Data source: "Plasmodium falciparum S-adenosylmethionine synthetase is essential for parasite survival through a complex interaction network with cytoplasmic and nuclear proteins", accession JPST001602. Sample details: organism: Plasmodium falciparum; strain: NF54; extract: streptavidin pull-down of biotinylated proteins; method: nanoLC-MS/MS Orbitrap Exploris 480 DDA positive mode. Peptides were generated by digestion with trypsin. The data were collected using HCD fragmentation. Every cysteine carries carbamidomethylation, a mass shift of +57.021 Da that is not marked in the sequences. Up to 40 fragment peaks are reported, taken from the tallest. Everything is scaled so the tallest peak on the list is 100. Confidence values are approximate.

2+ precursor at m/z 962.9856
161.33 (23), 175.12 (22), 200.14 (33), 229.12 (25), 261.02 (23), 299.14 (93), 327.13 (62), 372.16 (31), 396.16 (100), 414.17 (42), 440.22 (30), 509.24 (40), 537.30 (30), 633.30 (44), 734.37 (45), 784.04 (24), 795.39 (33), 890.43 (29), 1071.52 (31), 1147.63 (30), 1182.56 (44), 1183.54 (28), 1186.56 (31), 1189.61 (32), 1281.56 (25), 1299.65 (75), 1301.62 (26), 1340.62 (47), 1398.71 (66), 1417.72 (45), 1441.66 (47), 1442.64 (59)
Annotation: 229.12 -> internal LD, 299.14 -> a(2), 327.13 -> b(2), 396.16 -> b(3)-H2O, 414.17 -> b(3), 509.24 -> b(4)-H2O, 537.30 -> y(4), 795.39 -> y(6), 1186.56 -> y(9), 1299.65 -> y(10), 1398.71 -> y(11)
Match: YYSIVLDYLEENIYK
ID confidence: confident, 99%
Molecular formula: C92H133N17O28; Calculated monoisotopic mass: 1923.9506 Da; Precursor error: +3.1 ppm; Backbone bonds with an ion: 7 of 14; Order not fixed by the main ion series: D7-L9, N12-K15